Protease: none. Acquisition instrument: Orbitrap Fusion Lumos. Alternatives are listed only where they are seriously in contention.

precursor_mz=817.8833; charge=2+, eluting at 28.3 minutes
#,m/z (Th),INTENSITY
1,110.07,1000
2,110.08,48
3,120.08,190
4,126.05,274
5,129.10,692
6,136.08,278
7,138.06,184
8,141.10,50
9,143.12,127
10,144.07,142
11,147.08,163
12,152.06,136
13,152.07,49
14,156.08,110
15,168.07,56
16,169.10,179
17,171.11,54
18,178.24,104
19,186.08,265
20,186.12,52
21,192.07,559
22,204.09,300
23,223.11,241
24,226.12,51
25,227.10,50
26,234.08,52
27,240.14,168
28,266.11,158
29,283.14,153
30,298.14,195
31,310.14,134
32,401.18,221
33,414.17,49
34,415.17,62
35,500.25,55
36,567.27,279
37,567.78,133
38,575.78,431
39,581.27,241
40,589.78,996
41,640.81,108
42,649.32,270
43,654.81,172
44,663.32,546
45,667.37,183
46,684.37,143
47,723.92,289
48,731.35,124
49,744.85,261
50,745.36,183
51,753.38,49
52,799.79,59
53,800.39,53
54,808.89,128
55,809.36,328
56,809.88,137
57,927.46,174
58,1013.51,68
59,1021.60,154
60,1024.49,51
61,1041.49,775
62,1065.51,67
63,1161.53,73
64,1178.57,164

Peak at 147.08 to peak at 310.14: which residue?
With a residue mass of 163.06, tyrosine (Y) matches the gap of 163.06.

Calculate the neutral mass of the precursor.
1633.752 Da, found by subtracting 1.00728 from the m/z and multiplying the difference by 2.

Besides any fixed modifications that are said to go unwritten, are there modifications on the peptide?
No.

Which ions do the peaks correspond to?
{"147.08": "y1", "310.14": "y2", "401.18": "b3", "500.25": "b4", "684.37": "b6", "927.46": "b8", "1041.49": "b9", "1178.57": "b10", "589.78": "b10(2+)", "663.32": "b11(2+)", "744.85": "b12(2+)", "1161.53": "b10-NH3", "581.27": "b10-NH3(2+)", "654.81": "b11-NH3(2+)", "809.36": "precursor-NH3(2+)", "143.12": "internal-VA-CO", "171.11": "internal-VA", "110.07": "Imm-H", "120.08": "Imm-F", "136.08": "Imm-Y"}

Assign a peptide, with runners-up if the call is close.
REDVALNENHFYQ
ID confidence: 0.99
Next best: n/a

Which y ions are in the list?
y1 and y2.

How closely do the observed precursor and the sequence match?
Since the calculated m/z is 817.8815, the error works out to +2.2 ppm.

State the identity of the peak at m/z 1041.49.
The peak at m/z 1041.49 is b9: the first 9 residues (REDVALNEN), charge 1+.

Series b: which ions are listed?
b3, b4, b6, b8, b9, b10, b11 and b12.